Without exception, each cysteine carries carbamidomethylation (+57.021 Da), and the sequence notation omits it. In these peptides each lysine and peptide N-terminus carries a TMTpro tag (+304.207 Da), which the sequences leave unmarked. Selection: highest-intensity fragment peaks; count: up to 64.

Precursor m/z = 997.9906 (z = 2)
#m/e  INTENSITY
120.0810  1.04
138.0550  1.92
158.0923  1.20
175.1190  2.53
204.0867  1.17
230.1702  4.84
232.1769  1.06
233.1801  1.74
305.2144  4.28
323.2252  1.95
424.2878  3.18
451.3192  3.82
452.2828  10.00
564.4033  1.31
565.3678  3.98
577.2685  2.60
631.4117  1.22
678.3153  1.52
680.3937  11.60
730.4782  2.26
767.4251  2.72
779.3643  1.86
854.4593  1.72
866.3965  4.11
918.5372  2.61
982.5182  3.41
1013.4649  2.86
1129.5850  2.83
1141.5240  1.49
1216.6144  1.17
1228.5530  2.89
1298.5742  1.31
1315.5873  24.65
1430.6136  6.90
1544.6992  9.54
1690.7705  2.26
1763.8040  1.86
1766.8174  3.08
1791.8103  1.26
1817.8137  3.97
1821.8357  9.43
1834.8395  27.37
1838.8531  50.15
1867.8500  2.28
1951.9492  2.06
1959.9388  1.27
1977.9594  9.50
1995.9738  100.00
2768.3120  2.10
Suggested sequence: FLDSSQFSTTGNSSGR - near certain
Calculated mass: 1993.9666 Da
Precursor error: +0.0 ppm
Bonds covered: 11 of 15
From protein: Exocyst complex component Sec8 (LOC103055627, A0A9F2WED5)
Location: 141-156
Taxon: Python bivittatus
Neutral mass: 1993.967 Da
Order not shown by the fragments: G11-G15
Peak annotations:
ion	m/z
immonium F	120.08
y1-NH3	158.09
y1	175.12
intact tag	305.21
a1	424.29
b1	452.28
b2	565.37
y6	577.27
y7	678.32
b3	680.39
b4	767.43
y8	779.36
b5	854.46
y9	866.40
b6	982.52
y10	1013.46
b7	1129.59
y11	1141.52
b8	1216.61
y12	1228.55
y13	1315.59
y14	1430.61

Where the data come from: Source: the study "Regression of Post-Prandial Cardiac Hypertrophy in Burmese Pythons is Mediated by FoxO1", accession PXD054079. Organism: Python bivittatus. The sample: material: heart ventricle tissue; mixed: pooled feeding timepoints (TMT multiplex). Digested with trypsin. Acquisition instrument: Q Exactive HF-X. Charge deconvolution was applied to those fragments whose charge was readable.